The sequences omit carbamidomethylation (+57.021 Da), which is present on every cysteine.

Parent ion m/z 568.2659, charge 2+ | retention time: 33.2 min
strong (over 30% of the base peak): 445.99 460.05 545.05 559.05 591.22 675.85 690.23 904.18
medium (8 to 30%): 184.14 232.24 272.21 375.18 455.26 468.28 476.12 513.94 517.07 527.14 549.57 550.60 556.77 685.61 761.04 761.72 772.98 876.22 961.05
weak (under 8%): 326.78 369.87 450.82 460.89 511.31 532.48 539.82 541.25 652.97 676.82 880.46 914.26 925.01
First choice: AGMDAVMDLGR
P(correct): 99%
Modifications: none; Elemental formula: C45H78N14O16S2; Cleavages seen: 8 of 10; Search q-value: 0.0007; Protein: Bifunctional protein PyrR (pyrR, A0A2T5IL20); Species: Trichococcus patagoniensis; Precursor neutral mass: 1134.517 Da
Labelled peaks:
* 375.18 = b4
* 445.99 = b5
* 460.05 = y4
* 460.89 = y4 M+1
* 517.07 = a6
* 527.14 = b6-H2O
* 532.48 = y10²⁺
* 545.05 = b6
* 559.05 = precursor-H2O²⁺
* 591.22 = y5
* 690.23 = y6
* 761.04 = y7
* 772.98 = b8-H2O
* 876.22 = y8
* 904.18 = b9
* 961.05 = b10

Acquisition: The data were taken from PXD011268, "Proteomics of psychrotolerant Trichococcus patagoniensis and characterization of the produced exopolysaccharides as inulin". Sample from Trichococcus patagoniensis. The protease here was trypsin. Acquired on LTQ Orbitrap with CID. Fragment m/z values are accurate only to about 0.5.